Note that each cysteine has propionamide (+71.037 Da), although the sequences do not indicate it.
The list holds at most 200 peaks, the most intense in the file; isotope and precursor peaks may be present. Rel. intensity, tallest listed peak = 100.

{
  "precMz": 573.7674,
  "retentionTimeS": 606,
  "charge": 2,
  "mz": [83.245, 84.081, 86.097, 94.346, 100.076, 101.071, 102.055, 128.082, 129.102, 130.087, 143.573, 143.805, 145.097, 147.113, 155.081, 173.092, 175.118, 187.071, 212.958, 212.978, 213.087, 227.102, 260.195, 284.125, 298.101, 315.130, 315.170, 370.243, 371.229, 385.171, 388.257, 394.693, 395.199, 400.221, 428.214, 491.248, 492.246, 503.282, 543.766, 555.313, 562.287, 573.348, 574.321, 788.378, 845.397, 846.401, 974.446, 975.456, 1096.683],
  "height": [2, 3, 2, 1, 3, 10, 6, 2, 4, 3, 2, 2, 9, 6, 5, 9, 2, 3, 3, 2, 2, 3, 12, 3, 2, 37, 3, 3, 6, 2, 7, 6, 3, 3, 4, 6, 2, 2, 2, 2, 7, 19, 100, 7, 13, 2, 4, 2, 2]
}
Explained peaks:
84.08  imm. K-NH3
102.06  imm. E
129.10  y1-H2O
130.09  y1-NH3
145.10  a2
147.11  y1
155.08  b2-H2O
173.09  b2
284.13  b3-H2O
315.13  internal-EAGG
385.17  internal-TEGP
394.69  y8^2
491.25  y5
492.25  y5 isotope
562.29  y6
788.38  y8
845.40  y9
846.40  y9 isotope
974.45  y10
975.46  y10 isotope
Best hit: ATEGPEAGGTEK
Chance of being right: 0.99
Monoisotopic mass: 1145.5200 Da
Error: +0.2 ppm
Cleavages seen: 6 of 11
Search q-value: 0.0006
Protein match: non-specific serine/threonine protein kinase (SLK, G3X696)
Residues: 589-600
Taxon: Bos taurus

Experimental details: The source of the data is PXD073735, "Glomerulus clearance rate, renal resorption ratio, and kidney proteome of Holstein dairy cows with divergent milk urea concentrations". Taxon: Bos taurus. Protease used: trypsin. Recorded on Q Exactive HF.